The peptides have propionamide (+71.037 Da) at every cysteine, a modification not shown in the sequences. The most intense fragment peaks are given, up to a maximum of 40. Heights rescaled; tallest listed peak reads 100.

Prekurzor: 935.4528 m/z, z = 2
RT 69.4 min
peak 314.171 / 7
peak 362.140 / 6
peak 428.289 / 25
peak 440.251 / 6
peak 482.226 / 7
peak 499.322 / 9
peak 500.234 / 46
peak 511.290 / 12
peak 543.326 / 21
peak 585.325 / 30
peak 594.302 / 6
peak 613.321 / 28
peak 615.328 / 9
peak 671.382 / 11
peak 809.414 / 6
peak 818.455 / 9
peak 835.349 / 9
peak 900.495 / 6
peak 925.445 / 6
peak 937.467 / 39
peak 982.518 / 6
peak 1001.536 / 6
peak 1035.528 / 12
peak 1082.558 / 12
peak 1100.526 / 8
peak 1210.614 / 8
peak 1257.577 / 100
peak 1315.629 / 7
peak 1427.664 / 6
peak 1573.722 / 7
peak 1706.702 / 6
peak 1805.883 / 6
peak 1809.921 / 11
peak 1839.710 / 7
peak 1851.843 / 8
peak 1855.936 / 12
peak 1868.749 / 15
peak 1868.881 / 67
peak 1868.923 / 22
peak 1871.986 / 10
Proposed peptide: M[Oxidation]DVSASVEQEALSNAFR [0.60] / AIEEGIPAFTCEEYVK [0.20]
More than one sequence is compatible with the scan.
Measured neutral mass: 1868.891 Da
Fragment annotation (top candidate): 594.302 y5+; 1035.528 y9+; 362.140 b3+; 835.349 b8+

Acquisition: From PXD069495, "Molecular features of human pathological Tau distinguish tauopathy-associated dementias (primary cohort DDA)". The sample was sourced from Homo sapiens. Recorded for this sample: material: cerebral cortex; clinical group: chronic traumatic encephalopathy; extract: sarkosyl-insoluble fraction. The enzyme used for digestion was trypsin. Data were collected on timsTOF Pro.